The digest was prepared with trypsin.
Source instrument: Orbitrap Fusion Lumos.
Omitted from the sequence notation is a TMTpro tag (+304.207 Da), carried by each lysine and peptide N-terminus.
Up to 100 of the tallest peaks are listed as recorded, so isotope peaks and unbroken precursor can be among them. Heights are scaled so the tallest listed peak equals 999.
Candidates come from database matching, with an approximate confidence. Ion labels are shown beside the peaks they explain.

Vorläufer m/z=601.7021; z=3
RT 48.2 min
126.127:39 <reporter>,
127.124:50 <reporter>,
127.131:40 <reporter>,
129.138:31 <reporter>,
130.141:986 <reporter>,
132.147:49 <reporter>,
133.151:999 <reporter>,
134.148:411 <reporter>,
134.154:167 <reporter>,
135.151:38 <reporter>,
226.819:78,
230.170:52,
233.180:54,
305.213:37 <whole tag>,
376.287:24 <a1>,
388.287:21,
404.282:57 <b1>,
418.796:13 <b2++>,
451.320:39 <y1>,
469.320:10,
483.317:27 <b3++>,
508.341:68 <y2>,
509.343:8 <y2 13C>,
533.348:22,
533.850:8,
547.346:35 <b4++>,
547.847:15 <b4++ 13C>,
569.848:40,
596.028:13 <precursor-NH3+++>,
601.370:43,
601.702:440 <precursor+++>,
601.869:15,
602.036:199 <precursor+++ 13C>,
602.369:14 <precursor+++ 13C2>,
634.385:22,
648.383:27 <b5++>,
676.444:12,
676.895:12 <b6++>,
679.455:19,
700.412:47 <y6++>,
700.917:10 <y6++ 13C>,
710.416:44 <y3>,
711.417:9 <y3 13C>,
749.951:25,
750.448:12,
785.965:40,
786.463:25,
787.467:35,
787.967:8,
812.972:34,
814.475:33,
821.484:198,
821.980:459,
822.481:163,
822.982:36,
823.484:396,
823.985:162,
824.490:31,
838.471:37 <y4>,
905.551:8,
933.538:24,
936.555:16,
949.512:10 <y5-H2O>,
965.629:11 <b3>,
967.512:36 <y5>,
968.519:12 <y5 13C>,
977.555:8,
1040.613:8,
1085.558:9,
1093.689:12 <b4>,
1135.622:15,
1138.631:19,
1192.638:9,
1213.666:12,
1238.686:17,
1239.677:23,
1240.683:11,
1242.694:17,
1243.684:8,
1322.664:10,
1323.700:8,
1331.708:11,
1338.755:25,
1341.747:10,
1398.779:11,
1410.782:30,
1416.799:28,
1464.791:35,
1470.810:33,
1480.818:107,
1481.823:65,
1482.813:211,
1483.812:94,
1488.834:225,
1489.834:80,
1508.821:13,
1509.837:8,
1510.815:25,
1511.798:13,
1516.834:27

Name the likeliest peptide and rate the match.
1. VKEQW(ox)GK (high, 90%)

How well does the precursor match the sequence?
That is an error of -1.5 ppm, since the calculated m/z is 601.7030.